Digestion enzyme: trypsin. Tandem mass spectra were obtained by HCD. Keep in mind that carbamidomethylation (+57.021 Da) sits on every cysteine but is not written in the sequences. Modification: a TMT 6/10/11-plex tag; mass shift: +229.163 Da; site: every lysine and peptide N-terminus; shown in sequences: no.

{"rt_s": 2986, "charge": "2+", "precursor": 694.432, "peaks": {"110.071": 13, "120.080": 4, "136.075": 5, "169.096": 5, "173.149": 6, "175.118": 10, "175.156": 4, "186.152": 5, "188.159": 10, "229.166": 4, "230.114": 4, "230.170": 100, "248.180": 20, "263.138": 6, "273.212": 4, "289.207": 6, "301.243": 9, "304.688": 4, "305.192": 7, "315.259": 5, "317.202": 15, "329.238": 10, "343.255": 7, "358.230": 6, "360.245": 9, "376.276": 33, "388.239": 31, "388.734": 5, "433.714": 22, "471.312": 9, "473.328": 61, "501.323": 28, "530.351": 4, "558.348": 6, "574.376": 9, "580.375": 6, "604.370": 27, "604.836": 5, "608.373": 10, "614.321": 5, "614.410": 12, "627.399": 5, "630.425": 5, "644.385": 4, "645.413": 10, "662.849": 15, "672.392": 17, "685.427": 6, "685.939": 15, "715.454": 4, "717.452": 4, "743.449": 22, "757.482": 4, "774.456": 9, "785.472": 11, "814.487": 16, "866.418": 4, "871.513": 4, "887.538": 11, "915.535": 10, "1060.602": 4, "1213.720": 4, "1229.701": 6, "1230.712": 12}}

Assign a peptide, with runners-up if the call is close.
SAILEATPK, 99%

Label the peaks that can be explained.
230.170,tag ion
289.207,a1
317.202,b1
360.245,a2
376.276,y1
388.239,b2
473.328,y2
501.323,b3
574.376,y3
614.410,b4
627.399,y4-H2O
645.413,y4
685.427,p-H2O^2
715.454,a5
743.449,b5
774.456,y5
814.487,b6
887.538,y6
915.535,b7
Probably co-isolated: VTQNLPMK, charge 2, m/z 694.92; its peaks: b3 558.348, y3 604.370, b4 672.392, y4 717.452, b5 785.472, y7 1060.602